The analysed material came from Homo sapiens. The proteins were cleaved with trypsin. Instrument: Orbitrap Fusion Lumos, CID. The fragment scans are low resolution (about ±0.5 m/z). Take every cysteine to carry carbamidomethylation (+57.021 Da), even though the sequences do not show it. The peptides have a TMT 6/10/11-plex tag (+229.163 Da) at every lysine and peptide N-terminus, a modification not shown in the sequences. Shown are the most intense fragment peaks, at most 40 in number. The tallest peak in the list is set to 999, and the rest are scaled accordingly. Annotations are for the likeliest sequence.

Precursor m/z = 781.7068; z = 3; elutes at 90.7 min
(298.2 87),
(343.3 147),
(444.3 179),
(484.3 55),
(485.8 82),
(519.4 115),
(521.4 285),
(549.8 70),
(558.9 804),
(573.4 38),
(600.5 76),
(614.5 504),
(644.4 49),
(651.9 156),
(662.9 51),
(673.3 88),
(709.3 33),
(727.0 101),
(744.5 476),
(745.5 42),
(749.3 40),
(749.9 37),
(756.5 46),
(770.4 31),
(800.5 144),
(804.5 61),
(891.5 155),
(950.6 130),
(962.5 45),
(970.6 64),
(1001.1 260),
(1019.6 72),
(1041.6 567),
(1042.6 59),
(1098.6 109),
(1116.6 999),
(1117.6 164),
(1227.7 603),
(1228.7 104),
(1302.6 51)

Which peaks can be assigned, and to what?
1116.6 y11 | 558.9 y11++ | 1227.7 b9 | 1041.6 b8 | 614.5 b9++ | 744.5 b5 | 521.4 b8++ | 1001.1 b17++ | 444.3 y4 | 1117.6 y11 isotope | 651.9 y12++ | 891.5 y8 | 343.3 y3 | 800.5 y15++ | 950.6 b16++ | 519.4 b3 | 1098.6 y11-H2O | 1228.7 b9 isotope | 727.0 b12++ | 485.8 b7++ | 1019.6 y10 | 549.8 y11-H2O++ | 970.6 b7 | 804.5 y7 | 1042.6 b8 isotope | 662.9 b10++ | 1302.6 y12 | 644.4 y6 | 962.5 y9 | 745.5 b5 isotope | 573.4 y5 | 770.4 b13++

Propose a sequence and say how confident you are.
GTMPQPEAWPGASCAETPAR
Confidence: 99%
Not ruled out: none

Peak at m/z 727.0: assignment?
The signal at m/z 727.0 is annotated b12++: the first 12 residues (GTMPQPEAWPGA), charge 2+.

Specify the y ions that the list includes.
y3, y4, y5, y6, y7, y8, y9, y10, y11, y12 and y15.

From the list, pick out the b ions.
b3, b5, b7, b8, b9, b10, b12, b13, b16 and b17.

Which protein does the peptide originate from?
Ubiquitin thioesterase otulin (OTULIN, Q96BN8), residues 4 to 23.